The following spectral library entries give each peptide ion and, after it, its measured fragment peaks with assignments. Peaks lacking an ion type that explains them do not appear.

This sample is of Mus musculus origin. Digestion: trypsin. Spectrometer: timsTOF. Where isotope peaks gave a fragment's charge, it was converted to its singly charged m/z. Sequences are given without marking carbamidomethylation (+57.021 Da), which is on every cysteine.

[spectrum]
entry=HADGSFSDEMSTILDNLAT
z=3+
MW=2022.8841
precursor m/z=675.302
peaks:
946.354 | 999 = b9
817.312 | 385 = b8
343.162 | 320 = int LDN
1247.465 | 310 = b12-H2O
1077.392 | 285 = b10
615.248 | 237 = b6
230.078 | 154 = int DN
456.246 | 142 = int ILDN
173.092 | 141 = y2-H2O
245.077 | 136 = int DE
228.134 | 135 = int NL
209.104 | 129 = b2
468.183 | 125 = b5
702.284 | 108 = b7
201.124 | 107 = int LD-CO
191.103 | 107 = y2
215.140 | 106 = int TI
292.129 | 102 = int GSF
200.140 | 102 = int NL-CO
1146.411 | 94 = b11-H2O
1360.548 | 94 = b13-H2O
628.329 | 92 = y6-H2O
229.118 | 90 = int LD
185.129 | 90 = int LA
187.145 | 85 = int TI-CO
199.181 | 75 = int IL-CO
450.173 | 73 = b5-H2O
684.268 | 66 = b7-H2O
414.198 | 65 = int DNLA
197.128 | 64 = int TI-H2O
203.067 | 62 = int SD
185.056 | 60 = int SD-H2O
597.244 | 57 = b6-H2O
332.110 | 56 = int SDE
1265.472 | 56 = b12
227.175 | 53 = int IL
157.134 | 52 = int LA-CO
324.130 | 50 = b3
515.248 | 50 = y5-H2O
400.218 | 48 = y4-H2O
342.201 | 47 = int ILD
928.349 | 46 = b9-H2O
235.108 | 46 = int SF
Reliability: 0.99